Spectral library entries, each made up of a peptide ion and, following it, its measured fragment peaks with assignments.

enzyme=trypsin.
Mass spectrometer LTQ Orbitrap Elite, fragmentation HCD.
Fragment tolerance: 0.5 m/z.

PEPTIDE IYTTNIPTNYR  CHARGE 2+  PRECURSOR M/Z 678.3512
120.11 5
129.10 3
130.02 3
136.11 27 Imm-Y
175.06 5 y1
185.08 8
207.10 3
216.05 5
228.20 3
249.15 34 a2
250.19 5
265.15 8
277.22 14 b2
299.15 4
307.11 3
313.23 3
317.21 5
329.23 3
348.08 3
378.31 8 b3
402.48 4
430.21 5
431.52 3
435.14 3
452.17 4 y3
456.92 3
461.32 5 b4-H2O
473.31 3
479.29 4 b4
480.12 3
510.06 3
521.47 4
522.55 4
547.40 3
548.33 3
553.30 3 y4
555.33 3
558.38 6
567.91 4
572.90 3
575.37 4 b5-H2O
576.34 4
593.29 3 b5
603.86 3
605.10 3
613.45 3
633.35 5 y5-NH3
643.43 3
650.33 100 y5
651.30 25 y5 M+1
659.40 3
660.52 4
763.49 16 y6
764.49 5 y6 M+1
767.84 4
877.47 18 y7
878.46 9 y7 M+1
904.45 4 b8
975.49 3
978.62 21 y8
979.66 9 y8 M+1
1079.61 41 y9
1080.60 17 y9 M+1
1242.74 4 y10
Chance of being right: 0.99

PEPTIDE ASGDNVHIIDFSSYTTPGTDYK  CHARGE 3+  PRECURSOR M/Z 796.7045
159.11 7 b2
185.13 5
216.00 6 b3
223.12 8
235.10 6
251.13 5
310.22 16 y2
311.12 5
334.11 5
340.88 14 y6(2+)
371.17 15
391.39 8 y7(2+)
472.31 6
506.15 5
511.84 7 b10(2+)
526.28 5
563.12 5
571.56 8
583.29 10 y5
585.41 9 b11(2+)
619.60 8
620.48 7
654.53 14
655.27 5
663.46 19
664.48 7
680.35 100 y6
681.35 49
682.30 12
737.49 6
781.44 37 y7
782.48 18 y7 M+1
783.39 5
784.73 7
785.50 6
786.42 5
791.34 8
794.42 16 b8
837.56 5
846.10 12 b16-H2O(2+) or y15-NH3(2+)
882.45 46 y8
883.46 20 y8 M+1
884.48 8
907.49 10 b9
908.51 5 b9 M+1
1022.50 19 b10
1023.53 11 b10 M+1
1045.57 15 y9
1046.58 9 y9 M+1
1115.82 12 y20(2+)
1116.60 6
1132.49 16 y10
1133.61 13 y10 M+1
1169.66 12 b11
1170.67 8 b11 M+1
1219.56 6 y11
1220.70 5 y11 M+1
1256.63 6 b12
1257.65 5 b12 M+1
1307.68 6
1325.69 12 b13-H2O
1326.69 12 b13-H2O M+1
1343.75 7 b13
1344.70 6 b13 M+1
Chance of being right: 0.99